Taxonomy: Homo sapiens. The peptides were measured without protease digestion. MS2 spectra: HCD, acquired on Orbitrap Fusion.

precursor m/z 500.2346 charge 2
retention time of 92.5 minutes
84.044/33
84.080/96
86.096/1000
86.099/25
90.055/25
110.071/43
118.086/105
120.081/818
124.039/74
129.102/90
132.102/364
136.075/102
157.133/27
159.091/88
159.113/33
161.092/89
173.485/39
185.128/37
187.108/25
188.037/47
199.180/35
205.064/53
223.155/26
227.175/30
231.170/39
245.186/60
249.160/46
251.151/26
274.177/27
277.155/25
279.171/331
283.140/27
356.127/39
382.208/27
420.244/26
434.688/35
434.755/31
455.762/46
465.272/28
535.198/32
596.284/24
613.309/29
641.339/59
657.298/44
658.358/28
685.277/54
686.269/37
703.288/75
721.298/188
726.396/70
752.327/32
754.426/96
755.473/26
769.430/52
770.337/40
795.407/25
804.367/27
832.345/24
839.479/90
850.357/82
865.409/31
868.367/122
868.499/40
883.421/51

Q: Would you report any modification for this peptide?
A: Yes. Modification list: oxidation on M2.

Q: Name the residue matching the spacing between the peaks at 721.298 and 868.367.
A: Delta = 147.069; match: phenylalanine (F) (residue mass 147.068).

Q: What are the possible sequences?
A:
- GM[Oxidation]WGSSVFL, 0.99

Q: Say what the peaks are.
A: 86.096 = immonium L/I; 120.081 = immonium F; 132.102 = y1; 279.171 = y2; 721.298 = b7; 868.367 = b8; 159.091 = immonium W; 850.357 = b8-H2O; 703.288 = b7-H2O; 205.064 = b2; 657.298 = b7-CH4SO; 159.113 = internal-SV-CO; 535.198 = b5; 465.272 = y4; 804.367 = b8-CH4SO; 187.108 = internal-SV; 795.407 = y7

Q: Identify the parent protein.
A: DENN domain-containing protein 4C (DENND4C, Q5VZ89), residues 185 to 193.